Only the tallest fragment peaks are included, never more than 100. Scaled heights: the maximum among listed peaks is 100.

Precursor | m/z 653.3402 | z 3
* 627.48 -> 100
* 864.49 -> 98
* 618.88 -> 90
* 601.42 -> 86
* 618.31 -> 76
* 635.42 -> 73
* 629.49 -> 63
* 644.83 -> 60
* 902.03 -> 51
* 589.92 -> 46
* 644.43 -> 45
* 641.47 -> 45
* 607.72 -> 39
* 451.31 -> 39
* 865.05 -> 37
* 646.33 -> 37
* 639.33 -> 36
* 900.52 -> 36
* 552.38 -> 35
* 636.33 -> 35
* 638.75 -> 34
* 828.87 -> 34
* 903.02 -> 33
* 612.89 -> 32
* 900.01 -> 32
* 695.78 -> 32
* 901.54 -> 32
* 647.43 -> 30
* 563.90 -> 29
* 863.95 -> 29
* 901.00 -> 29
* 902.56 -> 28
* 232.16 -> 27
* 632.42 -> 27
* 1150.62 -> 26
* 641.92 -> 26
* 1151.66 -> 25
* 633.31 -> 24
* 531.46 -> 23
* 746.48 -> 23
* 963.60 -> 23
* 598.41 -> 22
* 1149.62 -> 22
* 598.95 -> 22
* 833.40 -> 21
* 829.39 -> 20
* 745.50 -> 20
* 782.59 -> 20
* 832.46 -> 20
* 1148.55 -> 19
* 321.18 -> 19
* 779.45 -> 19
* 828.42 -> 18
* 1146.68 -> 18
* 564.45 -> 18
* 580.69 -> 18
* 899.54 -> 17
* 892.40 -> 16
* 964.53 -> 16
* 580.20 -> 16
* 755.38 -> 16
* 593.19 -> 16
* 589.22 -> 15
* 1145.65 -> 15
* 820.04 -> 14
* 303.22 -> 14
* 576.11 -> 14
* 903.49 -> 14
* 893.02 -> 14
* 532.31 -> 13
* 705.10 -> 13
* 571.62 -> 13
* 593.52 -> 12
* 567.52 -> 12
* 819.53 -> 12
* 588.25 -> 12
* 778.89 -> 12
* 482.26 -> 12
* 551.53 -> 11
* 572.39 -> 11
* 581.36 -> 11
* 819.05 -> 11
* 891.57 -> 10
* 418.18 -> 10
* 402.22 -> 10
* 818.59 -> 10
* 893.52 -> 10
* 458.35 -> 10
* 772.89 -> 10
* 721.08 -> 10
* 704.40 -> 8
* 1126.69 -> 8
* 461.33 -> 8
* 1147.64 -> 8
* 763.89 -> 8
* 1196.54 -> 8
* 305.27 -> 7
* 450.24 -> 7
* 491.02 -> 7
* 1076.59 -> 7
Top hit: [TMTpro]-LLETSDYSVDEVAGR, 90%
Formula: C78[13C]7H137N19[15N]2O31
Explained intensity: 16%
Bonds covered: 9 of 14
Order not shown by the fragments: L2-D6, D10-E11
Interpreted peaks:
607.72: b(8)²⁺
646.33: y(6)
828.87: b(12)²⁺
563.90: b(7)²⁺
863.95: b(13)²⁺
232.16: y(2)
632.42: a(3)
531.46: b(2) or y(5)
963.60: b(6)
745.50: y(7)
832.46: y(8)
892.40: b(14)²⁺
964.53: b(6) 13C
303.22: y(3)
778.89: b(11)²⁺
418.18: b(1)
402.22: y(4)
1126.69: b(7)

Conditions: The sample was prepared from Streptomyces formicae. Sample details: material: whole-cell biomass; medium: SFM agar; time: 5 days growth. Digestion enzyme: trypsin. For these measurements the instrument was Orbitrap Eclipse and fragmentation was done by CID. MS2 resolution: low (0.5 m/z tolerance).